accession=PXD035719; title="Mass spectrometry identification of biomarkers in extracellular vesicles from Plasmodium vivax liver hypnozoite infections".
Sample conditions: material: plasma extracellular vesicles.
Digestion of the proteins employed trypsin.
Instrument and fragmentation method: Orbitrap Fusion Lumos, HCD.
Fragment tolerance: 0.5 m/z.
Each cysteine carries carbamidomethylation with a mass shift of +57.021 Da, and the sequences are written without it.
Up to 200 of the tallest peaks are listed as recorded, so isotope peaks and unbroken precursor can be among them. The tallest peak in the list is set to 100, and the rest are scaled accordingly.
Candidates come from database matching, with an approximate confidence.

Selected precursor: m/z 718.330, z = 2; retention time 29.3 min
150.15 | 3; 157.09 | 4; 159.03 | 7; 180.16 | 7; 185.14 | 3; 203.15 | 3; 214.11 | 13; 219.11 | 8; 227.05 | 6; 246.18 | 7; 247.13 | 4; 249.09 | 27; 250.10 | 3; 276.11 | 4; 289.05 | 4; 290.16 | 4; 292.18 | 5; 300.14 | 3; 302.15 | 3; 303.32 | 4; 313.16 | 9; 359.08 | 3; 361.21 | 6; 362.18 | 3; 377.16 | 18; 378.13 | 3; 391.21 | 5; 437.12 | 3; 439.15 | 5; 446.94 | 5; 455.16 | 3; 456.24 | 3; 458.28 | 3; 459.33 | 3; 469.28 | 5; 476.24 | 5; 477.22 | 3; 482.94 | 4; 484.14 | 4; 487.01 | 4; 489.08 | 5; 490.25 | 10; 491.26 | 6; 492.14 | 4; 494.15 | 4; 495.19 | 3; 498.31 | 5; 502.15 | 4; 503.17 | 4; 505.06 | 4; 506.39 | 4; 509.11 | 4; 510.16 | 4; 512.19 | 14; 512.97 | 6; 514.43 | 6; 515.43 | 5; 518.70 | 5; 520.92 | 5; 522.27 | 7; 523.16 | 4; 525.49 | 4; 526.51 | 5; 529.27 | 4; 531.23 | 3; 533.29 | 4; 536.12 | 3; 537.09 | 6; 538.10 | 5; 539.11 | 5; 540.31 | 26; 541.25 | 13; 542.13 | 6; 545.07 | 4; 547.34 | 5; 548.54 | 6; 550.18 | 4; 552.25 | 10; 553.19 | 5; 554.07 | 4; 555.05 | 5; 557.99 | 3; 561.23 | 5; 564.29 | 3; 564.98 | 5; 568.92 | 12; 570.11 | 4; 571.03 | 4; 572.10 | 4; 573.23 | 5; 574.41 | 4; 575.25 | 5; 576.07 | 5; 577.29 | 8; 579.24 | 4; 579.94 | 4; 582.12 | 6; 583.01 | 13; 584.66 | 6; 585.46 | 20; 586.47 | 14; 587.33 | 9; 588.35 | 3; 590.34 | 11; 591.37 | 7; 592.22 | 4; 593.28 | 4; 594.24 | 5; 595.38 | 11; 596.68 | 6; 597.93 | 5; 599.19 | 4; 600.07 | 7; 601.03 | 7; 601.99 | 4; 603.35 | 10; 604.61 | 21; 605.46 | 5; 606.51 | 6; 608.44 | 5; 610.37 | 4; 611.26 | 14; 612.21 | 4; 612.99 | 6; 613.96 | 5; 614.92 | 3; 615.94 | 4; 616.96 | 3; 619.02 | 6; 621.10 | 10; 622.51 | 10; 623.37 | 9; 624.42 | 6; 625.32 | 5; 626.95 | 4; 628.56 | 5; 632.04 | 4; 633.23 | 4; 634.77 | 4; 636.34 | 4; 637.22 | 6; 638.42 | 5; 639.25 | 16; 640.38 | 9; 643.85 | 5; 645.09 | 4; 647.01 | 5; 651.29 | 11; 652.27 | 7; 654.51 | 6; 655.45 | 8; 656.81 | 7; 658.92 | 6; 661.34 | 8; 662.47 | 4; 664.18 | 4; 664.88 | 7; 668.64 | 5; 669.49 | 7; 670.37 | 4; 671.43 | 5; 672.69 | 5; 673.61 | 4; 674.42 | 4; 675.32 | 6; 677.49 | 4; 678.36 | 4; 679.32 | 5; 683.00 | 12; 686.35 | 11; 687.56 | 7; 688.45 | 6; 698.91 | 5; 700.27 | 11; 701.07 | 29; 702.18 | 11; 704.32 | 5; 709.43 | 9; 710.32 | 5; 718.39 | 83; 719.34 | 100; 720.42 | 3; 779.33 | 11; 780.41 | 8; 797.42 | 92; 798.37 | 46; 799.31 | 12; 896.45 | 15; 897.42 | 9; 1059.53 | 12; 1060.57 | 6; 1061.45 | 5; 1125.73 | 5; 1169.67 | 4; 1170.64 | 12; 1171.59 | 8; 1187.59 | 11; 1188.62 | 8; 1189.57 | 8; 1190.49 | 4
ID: TM[+15.9949]QYVPN[+0.9840]SHDVK
Probability correct: 0.95
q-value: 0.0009
Precursor neutral mass: 1434.645 Da
Order not shown by the fragments: T1-M2, N7-S8, V11-K12
Fragment matches:
y2	246.18
b2	249.09
y3	361.21
b3	377.16
b3 iso1	378.13
y4	498.31
a4	512.19
b4-H2O	522.27
b4	540.31
y5 or y10-H2O 2+	585.46
a5	611.26
b5	639.25
b5 iso1	640.38
y6	700.27
precursor-H2O 2+	709.43
y7	797.42
y7 iso1	798.37
y8	896.45
y8 iso1	897.42
y9	1059.53
y9 iso1	1060.57
y10	1187.59
y10 iso1	1188.62